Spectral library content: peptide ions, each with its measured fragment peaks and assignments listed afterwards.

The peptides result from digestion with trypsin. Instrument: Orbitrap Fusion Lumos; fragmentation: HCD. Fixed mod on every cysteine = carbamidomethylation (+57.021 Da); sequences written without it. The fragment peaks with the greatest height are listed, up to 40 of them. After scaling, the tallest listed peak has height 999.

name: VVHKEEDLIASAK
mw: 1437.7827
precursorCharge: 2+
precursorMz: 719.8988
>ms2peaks
129.102 Th, 999 y1-H2O
130.086 Th, 205 y1-NH3
136.075 Th, 188
147.112 Th, 509 y1
159.091 Th, 454
171.149 Th, 354 a2
173.128 Th, 242
175.119 Th, 258
178.053 Th, 104
178.263 Th, 307
201.123 Th, 127 y2-NH3
218.150 Th, 374 y2
237.134 Th, 174 internal VH
240.134 Th, 91
241.082 Th, 151
248.150 Th, 112
258.108 Th, 120
266.161 Th, 471 internal HK
305.182 Th, 498 y3
315.129 Th, 121
315.145 Th, 147
318.192 Th, 146 b3-H2O
336.203 Th, 753 b3
370.151 Th, 93
376.219 Th, 408 y4
388.161 Th, 278
464.298 Th, 124 b4
489.303 Th, 97 y5
602.388 Th, 174 y6
620.830 Th, 790 y11²⁺
655.320 Th, 176
728.377 Th, 154
752.358 Th, 122
846.457 Th, 182 y8
865.444 Th, 124
950.492 Th, 162 b8
957.492 Th, 157 y9-H2O
975.500 Th, 548 y9
1103.594 Th, 475 y10
1240.650 Th, 142 y11
Confidence in the match: secure

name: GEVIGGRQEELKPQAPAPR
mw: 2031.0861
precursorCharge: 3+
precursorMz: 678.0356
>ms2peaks
175.118 Th, 233 y1
187.070 Th, 160 b2
226.118 Th, 120 internal PQ
231.096 Th, 195
232.110 Th, 125
244.128 Th, 139
245.076 Th, 324
255.145 Th, 98 y2-NH3
260.196 Th, 115
286.138 Th, 180 b3
303.176 Th, 258
314.170 Th, 252
335.095 Th, 181
346.123 Th, 256
358.160 Th, 114
359.163 Th, 205
368.707 Th, 221 y7²⁺
419.191 Th, 270
435.197 Th, 112
440.260 Th, 187 y4
458.295 Th, 360
464.137 Th, 142
475.164 Th, 215
476.168 Th, 385
511.296 Th, 215 y5
514.262 Th, 107
561.257 Th, 160
571.241 Th, 130
577.816 Th, 267
589.252 Th, 136
736.407 Th, 999 y7
817.438 Th, 278 y15²⁺
873.980 Th, 202 y16²⁺
898.468 Th, 184
923.515 Th, 108 y17²⁺
1033.463 Th, 139
1055.507 Th, 341 b10
1097.463 Th, 105
1168.590 Th, 215 b11
1296.684 Th, 244 b12
Confidence in the match: secure

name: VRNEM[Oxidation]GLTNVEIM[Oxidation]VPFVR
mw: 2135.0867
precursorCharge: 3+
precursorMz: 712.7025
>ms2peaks
159.092 Th, 192
169.133 Th, 124
171.113 Th, 111
173.128 Th, 168
175.119 Th, 304 y1
178.053 Th, 126
178.263 Th, 608
185.165 Th, 443
201.123 Th, 161
213.160 Th, 145
215.139 Th, 130
216.098 Th, 156
226.155 Th, 138
227.102 Th, 186
229.118 Th, 132
244.165 Th, 182
245.128 Th, 143
323.208 Th, 242
394.707 Th, 110
518.308 Th, 539 y4
565.786 Th, 153 b10²⁺
566.366 Th, 326
617.377 Th, 169 y5
640.442 Th, 113
700.412 Th, 180 y6-CH4SO
703.320 Th, 178 b6
764.412 Th, 295 y6
797.488 Th, 145
813.495 Th, 169 y7-CH4SO
816.404 Th, 170 b7
849.280 Th, 240
860.526 Th, 124
877.495 Th, 242 y7
942.540 Th, 177 y8-CH4SO
954.417 Th, 170
963.422 Th, 999
1006.538 Th, 269 y8
1012.956 Th, 162
1031.495 Th, 231 b9
1259.600 Th, 183 b11
Confidence in the match: secure

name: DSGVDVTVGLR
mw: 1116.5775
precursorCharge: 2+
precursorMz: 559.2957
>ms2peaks
110.071 Th, 30
120.080 Th, 35
129.102 Th, 165 internal GV-CO
130.050 Th, 37
136.075 Th, 30
143.117 Th, 35
144.080 Th, 64
147.112 Th, 33
157.097 Th, 38 internal GV
173.128 Th, 44 internal VT-CO
175.071 Th, 138 a2
175.119 Th, 102 y1
178.259 Th, 32
185.055 Th, 137 b2-H2O
187.107 Th, 54 internal VD-CO
197.055 Th, 30
201.123 Th, 59 internal VT
203.066 Th, 82 b2
210.025 Th, 67
215.102 Th, 34 internal VD
226.118 Th, 30
242.077 Th, 430 b3-H2O
244.092 Th, 40
260.087 Th, 183 b3
272.123 Th, 73 internal GVD
299.098 Th, 57
313.150 Th, 60
328.197 Th, 42 y3-NH3
331.161 Th, 130 a4
345.224 Th, 130 y3
359.156 Th, 81 b4
444.292 Th, 113 y4
456.171 Th, 41 b5-H2O
474.182 Th, 49 b5
545.339 Th, 437 y5
644.407 Th, 319 y6
759.434 Th, 999 y7
803.429 Th, 58
858.501 Th, 89 y8
915.523 Th, 209 y9
Confidence in the match: secure